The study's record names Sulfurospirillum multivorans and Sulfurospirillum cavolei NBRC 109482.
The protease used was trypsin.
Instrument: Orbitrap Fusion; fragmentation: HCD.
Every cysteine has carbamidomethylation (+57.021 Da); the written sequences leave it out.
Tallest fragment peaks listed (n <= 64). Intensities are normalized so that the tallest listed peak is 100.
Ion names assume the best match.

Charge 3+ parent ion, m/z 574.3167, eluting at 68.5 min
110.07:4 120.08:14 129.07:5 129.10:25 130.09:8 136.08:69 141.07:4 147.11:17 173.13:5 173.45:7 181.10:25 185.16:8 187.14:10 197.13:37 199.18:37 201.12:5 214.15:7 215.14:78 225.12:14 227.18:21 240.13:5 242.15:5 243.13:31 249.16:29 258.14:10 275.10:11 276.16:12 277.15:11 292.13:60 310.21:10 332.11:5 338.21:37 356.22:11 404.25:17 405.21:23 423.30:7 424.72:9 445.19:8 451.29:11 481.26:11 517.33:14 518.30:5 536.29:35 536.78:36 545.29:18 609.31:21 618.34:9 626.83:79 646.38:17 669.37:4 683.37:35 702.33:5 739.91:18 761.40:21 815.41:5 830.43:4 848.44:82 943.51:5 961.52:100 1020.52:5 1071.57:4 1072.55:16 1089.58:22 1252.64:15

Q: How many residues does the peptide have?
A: 14 amino acid residues.

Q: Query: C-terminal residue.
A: Lysine (K)

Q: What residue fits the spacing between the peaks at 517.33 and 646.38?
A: The spacing of 129.05 matches glutamate (E), whose residue mass is 129.04.

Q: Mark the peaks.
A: {"y1-H2O": 129.10, "y1-NH3": 130.09, "imm(Y)": 136.08, "y1": 147.11, "int. LS-CO": 173.13, "int. LL-CO": 199.18, "int. LS": 201.12, "int. QL-CO": 214.15, "a2": 215.14, "b2-H2O": 225.12, "int. LL": 227.18, "int. QL": 242.15, "b2": 243.13, "int. LY-CO": 249.16, "y2-H2O": 258.14, "y2": 276.16, "int. LY": 277.15, "int. YQ": 292.13, "int. SDE": 332.11, "b3-H2O": 338.21, "b3": 356.22, "y3": 404.25, "int. LYQ": 405.21, "y7^2+": 424.72, "int. LSDE": 445.19, "b4-H2O": 451.29, "y8^2+": 481.26, "y4": 517.33, "int. LLYQ": 518.30, "y9-H2O^2+": 536.29, "y9-NH3^2+": 536.78, "y9^2+": 545.29, "y10^2+": 626.83, "y5": 646.38, "y11^2+": 683.37, "y12^2+": 739.91, "y6": 761.40, "y7-H2O": 830.43, "y7": 848.44, "b8-NH3": 943.51, "y8": 961.52, "y9-H2O": 1071.57, "y9-NH3": 1072.55, "y9": 1089.58, "y10": 1252.64}

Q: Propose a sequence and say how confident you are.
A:
1. ELLLYQLSDELKEK, probability 99%

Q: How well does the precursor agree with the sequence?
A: The mass error is -0.7 ppm, as the calculated m/z is 574.3171.